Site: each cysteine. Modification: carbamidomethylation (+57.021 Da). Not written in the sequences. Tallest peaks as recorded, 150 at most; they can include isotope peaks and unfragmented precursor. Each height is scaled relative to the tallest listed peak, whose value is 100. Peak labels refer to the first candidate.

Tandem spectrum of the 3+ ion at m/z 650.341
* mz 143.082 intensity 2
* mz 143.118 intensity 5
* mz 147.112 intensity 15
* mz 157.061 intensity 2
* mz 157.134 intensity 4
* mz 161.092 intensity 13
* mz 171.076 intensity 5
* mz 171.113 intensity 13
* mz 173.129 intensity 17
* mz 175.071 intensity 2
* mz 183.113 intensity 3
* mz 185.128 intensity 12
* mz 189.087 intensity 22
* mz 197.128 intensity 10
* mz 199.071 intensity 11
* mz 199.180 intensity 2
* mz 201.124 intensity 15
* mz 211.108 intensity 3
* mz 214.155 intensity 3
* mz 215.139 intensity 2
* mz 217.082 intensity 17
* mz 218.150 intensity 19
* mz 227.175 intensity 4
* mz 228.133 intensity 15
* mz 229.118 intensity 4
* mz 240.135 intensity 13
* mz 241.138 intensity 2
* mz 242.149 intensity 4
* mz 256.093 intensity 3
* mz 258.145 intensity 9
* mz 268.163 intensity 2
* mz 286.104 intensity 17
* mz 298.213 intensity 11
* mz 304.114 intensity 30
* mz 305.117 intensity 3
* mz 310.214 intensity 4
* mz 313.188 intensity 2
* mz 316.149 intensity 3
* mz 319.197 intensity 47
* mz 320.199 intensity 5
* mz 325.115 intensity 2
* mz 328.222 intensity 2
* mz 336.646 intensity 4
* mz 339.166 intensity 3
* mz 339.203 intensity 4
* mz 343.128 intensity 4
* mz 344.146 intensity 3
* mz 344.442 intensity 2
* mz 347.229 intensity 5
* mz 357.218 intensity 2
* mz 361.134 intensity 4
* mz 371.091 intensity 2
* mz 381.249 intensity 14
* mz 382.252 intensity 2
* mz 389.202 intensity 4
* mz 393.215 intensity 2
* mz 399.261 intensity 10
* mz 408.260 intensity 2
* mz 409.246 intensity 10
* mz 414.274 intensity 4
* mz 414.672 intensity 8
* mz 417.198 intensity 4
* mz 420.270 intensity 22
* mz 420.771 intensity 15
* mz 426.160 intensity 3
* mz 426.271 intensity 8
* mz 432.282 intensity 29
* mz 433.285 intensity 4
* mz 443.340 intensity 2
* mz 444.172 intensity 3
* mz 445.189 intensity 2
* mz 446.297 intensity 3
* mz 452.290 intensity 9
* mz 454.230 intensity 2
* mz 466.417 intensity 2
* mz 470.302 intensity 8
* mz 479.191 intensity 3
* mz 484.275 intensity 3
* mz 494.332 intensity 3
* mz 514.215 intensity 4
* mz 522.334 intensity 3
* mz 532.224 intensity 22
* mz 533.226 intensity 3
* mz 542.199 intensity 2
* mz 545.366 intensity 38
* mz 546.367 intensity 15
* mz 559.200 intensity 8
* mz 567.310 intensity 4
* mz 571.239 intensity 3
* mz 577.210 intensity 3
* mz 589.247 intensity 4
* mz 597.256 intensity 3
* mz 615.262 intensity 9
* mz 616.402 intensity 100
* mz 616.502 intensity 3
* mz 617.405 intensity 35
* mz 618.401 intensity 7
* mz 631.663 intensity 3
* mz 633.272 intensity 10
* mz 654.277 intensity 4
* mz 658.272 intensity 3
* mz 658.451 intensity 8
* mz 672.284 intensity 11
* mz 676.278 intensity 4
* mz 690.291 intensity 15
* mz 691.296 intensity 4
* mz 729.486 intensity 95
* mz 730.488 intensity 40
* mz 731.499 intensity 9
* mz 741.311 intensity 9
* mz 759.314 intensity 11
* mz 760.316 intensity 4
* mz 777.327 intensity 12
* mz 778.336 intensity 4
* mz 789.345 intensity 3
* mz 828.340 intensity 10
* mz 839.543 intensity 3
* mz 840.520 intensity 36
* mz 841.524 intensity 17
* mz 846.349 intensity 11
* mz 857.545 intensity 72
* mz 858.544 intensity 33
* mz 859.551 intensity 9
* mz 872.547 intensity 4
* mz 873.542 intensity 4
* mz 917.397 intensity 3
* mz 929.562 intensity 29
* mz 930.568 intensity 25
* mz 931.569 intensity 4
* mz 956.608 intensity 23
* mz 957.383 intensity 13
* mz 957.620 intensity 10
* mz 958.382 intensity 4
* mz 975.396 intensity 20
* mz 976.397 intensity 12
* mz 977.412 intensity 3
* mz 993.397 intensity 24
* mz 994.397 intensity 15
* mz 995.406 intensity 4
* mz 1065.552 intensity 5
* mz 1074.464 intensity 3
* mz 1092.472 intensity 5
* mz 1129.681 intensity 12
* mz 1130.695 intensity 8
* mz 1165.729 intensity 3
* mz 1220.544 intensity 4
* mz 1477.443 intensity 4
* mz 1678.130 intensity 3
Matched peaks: 147.11 -> y1 | 157.06 -> internal SS-H2O | 157.13 -> internal IA-CO | 161.09 -> a2 | 171.08 -> b2-H2O | 175.07 -> internal SS | 185.13 -> internal IA | 189.09 -> b2 | 197.13 -> internal LT-H2O | 199.07 -> internal DT-H2O | 199.18 -> internal LL-CO | 201.12 -> y2-NH3 | 214.16 -> internal QI-CO | 215.14 -> internal LT | 217.08 -> internal DT | 218.15 -> y2 | 227.18 -> internal LL | 228.13 -> internal VQ | 229.12 -> internal DL | 242.15 -> internal QI | 286.10 -> b3-H2O | 298.21 -> internal IAL | 304.11 -> b3 | 305.12 -> b3 M+1 | 310.21 -> internal LLT-H2O | 313.19 -> internal QIA | 316.15 -> internal SDL | 319.20 -> y3 | 320.20 -> y3 M+1 | 328.22 -> internal LLT | 344.15 -> internal DLD | 361.13 -> internal DTGS | 389.20 -> a4 | 399.26 -> internal ALLT | 414.27 -> y4-H2O | 417.20 -> b4 | 420.27 -> y8-H2O 2+ | 420.77 -> y8-H2O 2+ M+1 | 426.27 -> internal QIAL | 432.28 -> y4 | 433.29 -> y4 M+1 | 445.19 -> internal DLDT | 470.30 -> y9-NH3 2+ | 514.22 -> b5-H2O | 532.22 -> b5 | 533.23 -> b5 M+1 | 545.37 -> y5 | 546.37 -> y5 M+1 | 615.26 -> b6-H2O | 616.40 -> y6 | 617.41 -> y6 M+1 | 633.27 -> b6 | 672.28 -> b7-H2O | 690.29 -> b7 | 691.30 -> b7 M+1 | 729.49 -> y7 | 730.49 -> y7 M+1 | 759.31 -> b8-H2O | 760.32 -> b8-H2O M+1 | 777.33 -> b8 | 778.34 -> b8 M+1 | 840.52 -> y8-NH3 | 841.52 -> y8-NH3 M+1 | 846.35 -> b9-H2O | 857.55 -> y8 | 858.54 -> y8 M+1 | 859.55 -> y8 M+2 | 956.61 -> y9 | 957.62 -> y9 M+1 | 975.40 -> b10-H2O | 976.40 -> b10-H2O M+1 | 993.40 -> b10 | 994.40 -> b10 M+1 | 995.41 -> b10 M+2 | 1074.46 -> b11-H2O | 1092.47 -> b11
Rank 1: TSDLDTGSSEVQIALLTAK, 99%
PTMs: none | Elemental formula: C82H141N21O33 | Cleavages seen: 16 of 18 | Species: Bdellovibrio bacteriovorus | Stretches of unproven order: T1-S2, S9-E10
Apparently also in the isolation window: VASIGDVIVVSIK, charge 2, m/z 650.40; its peaks: 171.11 -> b2 | 258.15 -> b3 | 347.23 -> y3 | 446.30 -> y4 | 658.45 -> y6 | 872.55 -> y8 | 929.56 -> y9 | 1129.68 -> y11

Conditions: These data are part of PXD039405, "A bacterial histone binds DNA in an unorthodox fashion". Sample conditions: organism: Bdellovibrio bacteriovorus; material: cells; extract: whole cell extract; method: Q Exactive, HCD, 120 min gradient. Digestion was done with trypsin. Ion dissociation was performed by HCD.